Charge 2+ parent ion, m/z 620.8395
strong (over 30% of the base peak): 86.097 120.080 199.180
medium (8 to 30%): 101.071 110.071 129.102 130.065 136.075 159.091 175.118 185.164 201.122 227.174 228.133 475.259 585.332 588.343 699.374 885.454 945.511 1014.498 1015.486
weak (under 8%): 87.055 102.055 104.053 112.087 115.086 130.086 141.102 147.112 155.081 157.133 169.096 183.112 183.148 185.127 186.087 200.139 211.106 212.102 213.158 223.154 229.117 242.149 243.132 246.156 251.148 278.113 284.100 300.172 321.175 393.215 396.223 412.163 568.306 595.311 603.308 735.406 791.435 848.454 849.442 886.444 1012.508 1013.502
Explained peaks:
imm. L/I	86.097
a2+	199.180
y1+	175.118
y5+	585.332
b2+	227.174
y7+	885.454
y8+	1014.498
imm. W	159.091
y6+	699.374
int AL-CO	157.133
int AL	185.127
int NPAL	396.223
imm. R-NH3	112.087
int LE	243.132
imm. N	87.055
int PA	169.096
imm. E	102.055
int PA-CO	141.102
int NP	212.102
y5-NH3+	568.306
Peptide call: ILEWNPALER, probability 90%
Molecular formula: C57H89N15O16
Theoretical neutral mass: 1239.6612 Da
From protein: histidine kinase (NITMOv2_3256, A0A0K2GFC2)
Position in protein: 384-393
Residues the ladder does not order: P6-E9

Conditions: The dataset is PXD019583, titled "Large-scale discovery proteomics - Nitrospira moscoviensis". The sample material stems from Nitrospira moscoviensis. Sample details: run type: fraction series; strain: M-1; genome: NZ_CP011801.1; material: cells; medium: NOB mineral salts medium with nitrite; setting: membrane bioreactor, steady state; extract: soluble protein fraction, high pH reversed-phase fractionated; fraction: high pH fraction 6. Digestion protease: trypsin. The data come from Q Exactive.